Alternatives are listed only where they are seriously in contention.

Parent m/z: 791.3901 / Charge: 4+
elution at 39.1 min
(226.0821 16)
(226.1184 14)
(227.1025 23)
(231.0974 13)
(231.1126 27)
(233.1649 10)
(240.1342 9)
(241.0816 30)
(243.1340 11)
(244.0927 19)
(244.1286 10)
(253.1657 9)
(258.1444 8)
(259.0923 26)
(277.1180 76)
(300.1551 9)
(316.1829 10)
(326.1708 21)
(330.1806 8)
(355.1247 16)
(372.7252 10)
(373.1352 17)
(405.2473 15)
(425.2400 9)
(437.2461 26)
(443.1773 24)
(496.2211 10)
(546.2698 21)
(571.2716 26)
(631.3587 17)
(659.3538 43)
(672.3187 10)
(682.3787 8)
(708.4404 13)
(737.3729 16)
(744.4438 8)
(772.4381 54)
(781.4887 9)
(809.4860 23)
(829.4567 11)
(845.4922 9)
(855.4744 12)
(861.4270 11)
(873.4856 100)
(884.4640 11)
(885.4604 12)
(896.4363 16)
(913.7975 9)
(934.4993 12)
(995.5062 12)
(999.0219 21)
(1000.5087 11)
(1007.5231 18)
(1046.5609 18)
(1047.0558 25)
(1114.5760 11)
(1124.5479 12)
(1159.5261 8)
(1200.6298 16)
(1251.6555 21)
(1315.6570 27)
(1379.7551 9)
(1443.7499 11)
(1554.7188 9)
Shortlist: {"LREM(+15.99)LLTPTEDKPEVVEKIEEENEEF": "strong"}
Mods: oxidation on M4 | Molecular formula: C137H220N32O51S | Calculated monoisotopic mass: 3161.5326 Da | Mass error: -0.4 ppm | Backbone bonds with an ion: 10 of 25 | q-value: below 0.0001 | Protein: Protein RecA (recA, B6ENH8) | Residues: 322-347 | Order not shown by the fragments: L1-M4, P8-E10, P13-V16, K18-N23, E24-F26
Annotated peaks:
546.2698  b4
659.3538  b5
330.1806  b5 2+
772.4381  b6
873.4856  b7
437.2461  b7 2+
1200.6298  b10
1315.6570  b11
1443.7499  b12
934.4993  b16 2+
999.0219  b17 2+
913.7975  b23 3+
277.1180  y2-H2O
253.1657  b2-NH3
708.4404  b6-CH4SO
809.4860  b7-CH4SO
855.4744  b7-H2O
1251.6555  b11-CH4SO
1379.7551  b12-CH4SO
631.3587  a5
744.4438  a6
845.4922  a7
300.1551  int(TPT)
326.1708  int(PEV)
355.1247  int(EEN-H2O)
373.1352  int(EEN)
425.2400  int(PEVV)
443.1773  int(PTED)
571.2716  int(PTEDK)
682.3787  int(PEVVEK)

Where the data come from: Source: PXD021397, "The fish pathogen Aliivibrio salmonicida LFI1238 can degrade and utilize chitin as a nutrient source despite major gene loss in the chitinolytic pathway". Sample species: Aliivibrio salmonicida LFI1238. Experimental condition: strain: LFI1238; medium: minimal medium with 1% beta-chitin as sole carbon source; time: mid-exponential phase. Digested with trypsin. How were the spectra acquired? On Q Exactive, using HCD.